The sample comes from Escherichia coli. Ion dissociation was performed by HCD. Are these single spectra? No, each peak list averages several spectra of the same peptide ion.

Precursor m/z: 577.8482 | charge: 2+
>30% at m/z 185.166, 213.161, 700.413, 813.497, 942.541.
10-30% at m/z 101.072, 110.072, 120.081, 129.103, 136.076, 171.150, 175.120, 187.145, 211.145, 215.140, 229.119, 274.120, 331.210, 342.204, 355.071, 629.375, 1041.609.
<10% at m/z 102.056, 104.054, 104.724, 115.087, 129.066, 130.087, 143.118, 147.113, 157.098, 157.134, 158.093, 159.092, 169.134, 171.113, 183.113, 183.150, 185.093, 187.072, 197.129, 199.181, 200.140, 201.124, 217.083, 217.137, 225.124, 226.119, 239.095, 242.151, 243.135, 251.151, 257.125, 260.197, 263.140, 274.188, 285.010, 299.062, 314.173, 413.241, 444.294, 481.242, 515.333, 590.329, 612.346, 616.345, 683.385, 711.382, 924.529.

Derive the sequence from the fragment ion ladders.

The neutral mass is 1153.682 Da for the 2+ precursor at m/z 577.8482.

Reading the y ions from the C-terminus, with water plus a proton (19.018) as the start:
y1 175.120: +156.102 = R
y2 274.188: +99.068 = V
y3 331.210: +57.022 = G
y4 444.294: +113.084 = L/I
y5 515.333: +71.039 = A
y6 629.375: +114.042 = N
y7 700.413: +71.038 = A
y8 813.497: +113.084 = L/I
y9 942.541: +129.044 = E
y10 1041.609: +99.068 = V
From the last y ion to the intact peptide (MH+): 113.08 = L/I

The b series is read from the N-terminus and starts from a proton (1.007):
b2 213.161: +212.154 = a mass that would fit L/I + V
b3 342.204: +129.043 = E

The spectrum matches IVEIANALGVR, whose calculated mass is 1153.682 Da. Telling L from I takes more than these masses.

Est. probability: 0.99
Annotated peaks:
- 102.056: imm. E
- 129.103: int GV-CO
- 143.118: int LG-CO
- 157.098: int GV
- 158.093: y1-NH3+
- 171.113: int LG
- 175.120: y1+
- 185.166: a2+
- 201.124: int VE-CO
- 213.161: b2+
- 215.140: int EI-CO
- 225.124: int EI-H2O
- 229.119: int VE
- 242.151: int ALG
- 243.135: int EI
- 257.125: int ANA
- 274.188: y2+
- 314.173: int EIA
- 331.210: y3+
- 342.204: b3+
- 413.241: int VEIA
- 444.294: y4+
- 515.333: y5+
- 612.346: y6-NH3+
- 629.375: y6+
- 683.385: y7-NH3+
- 700.413: y7+
- 813.497: y8+
- 924.529: y9-H2O+
- 942.541: y9+
- 1041.609: y10+